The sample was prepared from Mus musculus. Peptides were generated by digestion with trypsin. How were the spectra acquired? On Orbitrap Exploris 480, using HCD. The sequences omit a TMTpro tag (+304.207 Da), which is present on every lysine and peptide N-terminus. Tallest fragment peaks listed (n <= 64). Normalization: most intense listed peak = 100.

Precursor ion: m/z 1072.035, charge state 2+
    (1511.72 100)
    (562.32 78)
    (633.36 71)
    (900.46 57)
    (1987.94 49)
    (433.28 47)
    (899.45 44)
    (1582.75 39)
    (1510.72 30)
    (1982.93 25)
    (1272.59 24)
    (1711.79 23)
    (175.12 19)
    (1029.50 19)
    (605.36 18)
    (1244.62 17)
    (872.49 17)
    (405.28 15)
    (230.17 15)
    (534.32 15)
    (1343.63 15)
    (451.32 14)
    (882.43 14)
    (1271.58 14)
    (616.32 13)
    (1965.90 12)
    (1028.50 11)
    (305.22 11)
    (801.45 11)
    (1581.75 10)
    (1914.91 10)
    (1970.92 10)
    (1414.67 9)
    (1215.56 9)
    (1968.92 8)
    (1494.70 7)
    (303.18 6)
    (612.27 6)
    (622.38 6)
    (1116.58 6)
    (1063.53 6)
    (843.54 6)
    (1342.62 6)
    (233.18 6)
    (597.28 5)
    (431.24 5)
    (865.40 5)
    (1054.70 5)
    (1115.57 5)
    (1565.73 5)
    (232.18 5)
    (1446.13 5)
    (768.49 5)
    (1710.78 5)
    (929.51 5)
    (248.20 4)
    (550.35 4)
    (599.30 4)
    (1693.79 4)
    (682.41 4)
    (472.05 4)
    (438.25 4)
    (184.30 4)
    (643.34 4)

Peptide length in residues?
17 amino acid residues.

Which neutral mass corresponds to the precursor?
It comes to 2142.055 Da, via (m/z − 1.00728) × 2.

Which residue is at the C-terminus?
Arginine (R)

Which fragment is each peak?
y1 +R = 175.12 | y2 +Q = 303.18 | y3 +Q = 431.24 | y5 +GQ = 616.32 | y7 +PW = 899.45 | y8 +E = 1028.50 | y11 +GGE = 1271.58 | y12 +A = 1342.62 | y14 +PA = 1510.72 | y15 +A = 1581.75 | y16 +E = 1710.78 | b1 +Q = 433.28 | b2 +E = 562.32 | b3 +A = 633.36 | b5 +PA = 801.45 | b6 +A = 872.49 | b7 +G = 929.51 | b9 +GE = 1115.57 | b10 +E = 1244.62 | y5-NH3 = 599.30 | y7-NH3 = 882.43 | a1 = 405.28 | a2 = 534.32 | a3 = 605.36 | int PWGQQ = 597.28 | cleaved tag = 305.22 | b9 13C = 1116.58

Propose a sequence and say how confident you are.
1. QEAPAAGGEEPWGQQQR [0.99]